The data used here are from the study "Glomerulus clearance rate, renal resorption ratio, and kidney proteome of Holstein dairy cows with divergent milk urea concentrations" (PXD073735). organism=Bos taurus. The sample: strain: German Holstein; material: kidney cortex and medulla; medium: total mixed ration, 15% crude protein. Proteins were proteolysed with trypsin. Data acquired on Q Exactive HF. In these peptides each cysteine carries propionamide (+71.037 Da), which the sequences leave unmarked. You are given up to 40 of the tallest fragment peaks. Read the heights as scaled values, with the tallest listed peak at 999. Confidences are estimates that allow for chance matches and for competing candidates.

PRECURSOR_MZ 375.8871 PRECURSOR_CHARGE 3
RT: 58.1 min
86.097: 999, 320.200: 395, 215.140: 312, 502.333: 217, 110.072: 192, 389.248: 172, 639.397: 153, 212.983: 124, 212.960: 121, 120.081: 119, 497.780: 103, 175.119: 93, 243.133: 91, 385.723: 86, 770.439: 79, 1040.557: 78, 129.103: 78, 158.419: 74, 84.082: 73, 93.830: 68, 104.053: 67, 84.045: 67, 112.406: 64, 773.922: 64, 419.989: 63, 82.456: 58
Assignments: y1 +R (175.12), y3 +LT (389.25), y4 +I (502.33), y5 +H (639.40), y5++ (320.20), y6 +M (770.44), y6++ (385.72), b2 +LE (243.13), y8-H2O++ (497.78), a2 (215.14), E-H2O immonium (84.05), L/I immonium (86.10), M immonium (104.05), H immonium (110.07)
Best match: LELMHILTR
Confidence: high
Chemical formula: C50H88N14O13S; Theoretical neutral mass: 1124.6376 Da; Precursor error: +1.7 ppm; Taxon: Bos taurus; Order not fixed by the main ion series: L1-E2, L7-T8